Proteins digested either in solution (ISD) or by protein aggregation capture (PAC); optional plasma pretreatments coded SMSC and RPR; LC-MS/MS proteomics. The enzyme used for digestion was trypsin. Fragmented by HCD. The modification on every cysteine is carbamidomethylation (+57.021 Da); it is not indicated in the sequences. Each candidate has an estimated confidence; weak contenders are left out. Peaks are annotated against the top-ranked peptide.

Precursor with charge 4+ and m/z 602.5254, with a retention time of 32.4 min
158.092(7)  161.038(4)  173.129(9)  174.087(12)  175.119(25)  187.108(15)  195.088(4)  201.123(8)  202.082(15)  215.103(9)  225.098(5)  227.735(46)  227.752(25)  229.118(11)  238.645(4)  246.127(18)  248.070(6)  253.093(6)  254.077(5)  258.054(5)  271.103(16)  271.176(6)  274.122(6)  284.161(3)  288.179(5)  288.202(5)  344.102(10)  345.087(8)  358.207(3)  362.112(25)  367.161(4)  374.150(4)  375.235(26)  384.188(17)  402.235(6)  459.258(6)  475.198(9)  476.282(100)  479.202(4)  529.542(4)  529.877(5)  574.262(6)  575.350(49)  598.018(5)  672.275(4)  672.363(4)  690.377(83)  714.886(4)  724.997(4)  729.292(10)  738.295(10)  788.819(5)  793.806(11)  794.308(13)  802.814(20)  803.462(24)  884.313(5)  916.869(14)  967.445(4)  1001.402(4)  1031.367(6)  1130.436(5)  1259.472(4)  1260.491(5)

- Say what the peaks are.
  175.119: y(1)+, 288.202: y(2)+, 375.235: y(3)+, 476.282: y(4)+, 238.645: y(4)++, 575.350: y(5)+, 288.179: y(5)++, 690.377: y(6)+, 803.462: y(7)+, 402.235: y(7)++, 202.082: b(2)+, 362.112: b(3)+, 475.198: b(4)+, 574.262: b(5)+, 1260.491: b(11)+, 738.295: b(13)++, 802.814: b(14)++, 916.869: b(16)++, 158.092: y(1)-NH3+, 271.176: y(2)-NH3+, 358.207: y(3)-NH3+, 459.258: y(4)-NH3+, 672.363: y(6)-H2O+, 344.102: b(3)-H2O+, 345.087: b(3)-NH3+, 729.292: b(13)-H2O++, 793.806: b(14)-H2O++, 794.308: b(14)-NH3++, 174.087: a(2)+, 598.018: precursor-H2O++++, 173.129: internal VT-CO, 187.108: internal DV-CO, 195.088: internal GH, 201.123: internal VT, 215.103: internal DV, 225.098: internal HS, 229.118: internal ID, 246.127: internal CI-CO, 248.070: internal SC, 274.122: internal CI, 374.150: internal VCN

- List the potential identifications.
  NSCIVCNMGHSNTEIDVTSLR
Estimated confidence: secure, 99%

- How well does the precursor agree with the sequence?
  From the calculated m/z, 602.5254, an error of 0.0 ppm follows.

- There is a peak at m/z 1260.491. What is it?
  Ion b(11)+ is the peak at m/z 1260.491: the first 11 residues (NSCIVCNMGHS), charge 1+.

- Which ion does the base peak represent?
  The signal at m/z 476.282 is annotated y(4)+: the last 4 residues (TSLR), charge 1+.

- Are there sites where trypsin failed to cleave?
  None.